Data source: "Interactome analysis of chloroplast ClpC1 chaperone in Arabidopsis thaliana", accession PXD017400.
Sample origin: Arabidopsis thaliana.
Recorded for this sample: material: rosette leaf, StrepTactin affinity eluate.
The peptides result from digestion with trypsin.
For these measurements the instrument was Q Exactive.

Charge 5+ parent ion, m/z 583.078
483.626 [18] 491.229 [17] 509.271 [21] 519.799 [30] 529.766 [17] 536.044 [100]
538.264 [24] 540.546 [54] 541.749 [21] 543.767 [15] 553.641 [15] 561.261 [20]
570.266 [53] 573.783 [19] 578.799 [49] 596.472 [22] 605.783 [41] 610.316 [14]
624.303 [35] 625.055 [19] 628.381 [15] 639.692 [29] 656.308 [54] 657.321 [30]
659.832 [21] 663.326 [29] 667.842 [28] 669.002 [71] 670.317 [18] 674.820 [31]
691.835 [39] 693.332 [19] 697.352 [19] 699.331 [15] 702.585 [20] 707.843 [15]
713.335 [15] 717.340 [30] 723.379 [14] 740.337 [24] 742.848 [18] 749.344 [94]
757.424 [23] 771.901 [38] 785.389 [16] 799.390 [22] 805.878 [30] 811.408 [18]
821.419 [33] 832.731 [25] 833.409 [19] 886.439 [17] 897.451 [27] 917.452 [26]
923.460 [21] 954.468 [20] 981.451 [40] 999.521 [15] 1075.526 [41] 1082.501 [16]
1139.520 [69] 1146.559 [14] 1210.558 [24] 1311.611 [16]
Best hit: SQAETGEIKGHYLN[+0.9840]ATAGTC[+57.0215]EEM[+15.9949]IKR (0.45); or SQAETGEIKGHYLN[+0.9840]ATAGTC[+57.0215]EEM[+15.9949]LKR (0.45)
The I/L forms fit the peaks equally well.
Ion assignments, taking the likeliest candidate: 491.229 [y7++], 538.264 [y9-CH4SO++], 541.749 [y8++], 561.261 [b11-NH3++], 570.266 [y9++], 573.783 [y10-CH4SO++], 605.783 [y10++], 624.303 [y11-CH4SO++], 628.381 [y5-CH4SO+], 656.308 [y11++], 691.835 [y12++], 699.331 [y18+++], 707.843 [b13++], 717.340 [y13-CH4SO++], 740.337 [y13-H2O++], 749.344 [y13++], 757.424 [y6-CH4SO+], 805.878 [y14++], 821.419 [y6+], 832.731 [y22+++], 917.452 [y7-CH4SO+], 981.451 [y7+], 1075.526 [y9-CH4SO+], 1082.501 [y8+], 1139.520 [y9+], 1146.559 [y10-CH4SO+], 1210.558 [y10+], 1311.611 [y11+]